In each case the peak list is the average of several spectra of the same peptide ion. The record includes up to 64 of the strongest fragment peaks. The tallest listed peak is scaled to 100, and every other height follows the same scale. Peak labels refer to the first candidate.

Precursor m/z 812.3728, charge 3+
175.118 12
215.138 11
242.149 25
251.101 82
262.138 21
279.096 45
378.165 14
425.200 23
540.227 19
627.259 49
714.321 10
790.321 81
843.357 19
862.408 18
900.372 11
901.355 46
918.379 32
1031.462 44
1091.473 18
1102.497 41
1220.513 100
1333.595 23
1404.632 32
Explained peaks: 242.149 is internal LQ, 251.101 is a2, 262.138 is y2, 279.096 is b2, 378.165 is b3, 425.200 is y3, 540.227 is y4, 627.259 is y5, 790.321 is y6, 862.408 is b7, 900.372 is y7-H2O, 901.355 is y7-NH3, 918.379 is y7, 1031.462 is y8, 1091.473 is b10, 1102.497 is y9, 1220.513 is b11, 1333.595 is b12, 1404.632 is b13
Proposed peptide: DYVFSHLGGDEIALQYSDYDK (prob. 99%)
Mods: none; Molecular formula: C110H155N25O38; Cleavages seen: 13 of 20; Species: Escherichia coli

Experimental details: organism=Escherichia coli. Fragmentation: HCD.